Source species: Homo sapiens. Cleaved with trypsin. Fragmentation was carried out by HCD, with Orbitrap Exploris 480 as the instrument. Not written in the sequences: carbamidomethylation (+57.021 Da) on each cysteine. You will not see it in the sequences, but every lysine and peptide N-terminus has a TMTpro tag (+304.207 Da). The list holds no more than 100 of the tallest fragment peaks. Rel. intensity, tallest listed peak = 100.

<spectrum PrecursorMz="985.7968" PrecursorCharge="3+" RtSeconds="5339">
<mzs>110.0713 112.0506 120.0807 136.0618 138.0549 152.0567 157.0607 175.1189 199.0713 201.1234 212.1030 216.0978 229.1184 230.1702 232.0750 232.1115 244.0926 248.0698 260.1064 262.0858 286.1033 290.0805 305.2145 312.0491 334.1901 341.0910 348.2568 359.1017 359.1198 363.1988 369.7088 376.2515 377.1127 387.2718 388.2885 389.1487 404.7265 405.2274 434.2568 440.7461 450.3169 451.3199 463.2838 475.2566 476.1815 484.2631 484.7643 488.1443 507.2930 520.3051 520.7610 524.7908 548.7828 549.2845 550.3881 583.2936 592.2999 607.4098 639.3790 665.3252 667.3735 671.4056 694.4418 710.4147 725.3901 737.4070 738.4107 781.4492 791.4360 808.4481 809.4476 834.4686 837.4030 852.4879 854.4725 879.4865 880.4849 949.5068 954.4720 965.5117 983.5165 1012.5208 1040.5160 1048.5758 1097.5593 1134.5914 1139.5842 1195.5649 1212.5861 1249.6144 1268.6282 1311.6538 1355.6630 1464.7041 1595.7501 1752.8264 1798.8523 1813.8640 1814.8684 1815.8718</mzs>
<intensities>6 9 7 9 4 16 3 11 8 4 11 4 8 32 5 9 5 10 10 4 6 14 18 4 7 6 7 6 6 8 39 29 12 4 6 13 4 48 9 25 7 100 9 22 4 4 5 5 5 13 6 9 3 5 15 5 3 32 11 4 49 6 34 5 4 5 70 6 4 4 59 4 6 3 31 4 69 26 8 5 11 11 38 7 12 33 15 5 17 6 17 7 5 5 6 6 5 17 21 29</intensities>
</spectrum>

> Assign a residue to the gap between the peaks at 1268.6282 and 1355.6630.
Subtraction gives 87.0348, which matches the residue mass of serine (S) (87.0320).

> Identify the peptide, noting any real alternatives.
ASGFAAACVESCEVDNECSGVK
Match confidence: secure, 99%

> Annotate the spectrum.
451.3199 y1; 738.4107 b5; 880.4849 b7; 809.4476 b6; 667.3735 b4; 1040.5160 b8; 694.4418 y4; 607.4098 y3; 854.4725 y5; 376.2515 b1; 305.2145 cleaved tag; 1212.5861 y8; 1268.6282 b10; 1139.5842 b9; 550.3881 y2; 290.0805 int. CE; 389.1487 int. CVE; 520.3051 b3; 1097.5593 y7; 377.1127 int. ESC; 1012.5208 a8; 983.5165 y6; 639.3790 a4; 248.0698 int. SC; 260.1064 int. CV; 463.2838 b2; 232.1115 int. CV-CO; 229.1184 int. VE; 120.0807 immonium F; 348.2568 a1; 1311.6538 y9; 359.1198 int. DNE; 781.4492 a6; 359.1017 int. ESC-H2O; 244.0926 int. NE; 232.0750 int. AC; 549.2845 y7^2; 710.4147 a5; 965.5117 y6-H2O; 1195.5649 y8-NH3; 1355.6630 b11; 216.0978 int. NE-CO; 791.4360 b6-H2O; 476.1815 int. CVES; 201.1234 int. VE-CO; 262.0858 int. CE-CO; 852.4879 a7
Another precursor seems to contribute: AMSQDGASQFQEVIR, charge 2, m/z 986.00; its peaks: 175.1189 y1; 387.2718 y3; 507.2930 b2; 1134.5914 y10; 1249.6144 y11; 1464.7041 y13; 1595.7501 y14